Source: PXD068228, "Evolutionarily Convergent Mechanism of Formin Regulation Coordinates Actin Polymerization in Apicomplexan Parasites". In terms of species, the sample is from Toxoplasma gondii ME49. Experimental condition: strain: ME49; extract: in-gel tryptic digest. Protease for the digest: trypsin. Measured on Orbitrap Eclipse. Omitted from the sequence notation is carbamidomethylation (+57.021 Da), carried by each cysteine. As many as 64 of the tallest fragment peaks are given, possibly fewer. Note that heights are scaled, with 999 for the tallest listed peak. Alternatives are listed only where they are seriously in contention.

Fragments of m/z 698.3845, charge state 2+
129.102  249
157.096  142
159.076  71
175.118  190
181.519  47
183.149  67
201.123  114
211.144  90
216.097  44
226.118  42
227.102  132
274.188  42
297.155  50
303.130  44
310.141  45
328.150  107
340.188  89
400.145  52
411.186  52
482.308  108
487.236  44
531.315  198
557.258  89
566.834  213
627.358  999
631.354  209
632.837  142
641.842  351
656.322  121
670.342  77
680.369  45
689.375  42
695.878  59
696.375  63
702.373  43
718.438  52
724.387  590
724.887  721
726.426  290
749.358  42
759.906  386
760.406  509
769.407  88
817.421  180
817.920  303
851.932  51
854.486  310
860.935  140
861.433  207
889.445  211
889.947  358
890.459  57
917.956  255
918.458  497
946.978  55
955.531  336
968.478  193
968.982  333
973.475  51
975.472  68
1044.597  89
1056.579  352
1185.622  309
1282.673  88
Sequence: LPETTQVPGQAVR (99%)
Modifications: none | Theoretical neutral mass: 1394.7518 Da | Precursor error: +1.9 ppm | Backbone bonds with an ion: 9 of 12 | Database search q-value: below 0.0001 | Protein's organism: Toxoplasma gondii | Measured neutral mass: 1394.754 Da
Identified fragments: 175.12 y1, 183.15 a2, 211.14 b2, 274.19 y2, 310.14 internal PET-H2O, 328.15 internal PET, 340.19 b3, 557.26 internal PETTQ, 627.36 y6, 632.84 y12-H2O++, 641.84 y12++, 656.32 internal PETTQV, 670.34 b6, 689.38 precursor-H2O++, 726.43 y7, 769.41 b7, 854.49 y8, 955.53 y9, 1056.58 y10, 1185.62 y11, 1282.67 y12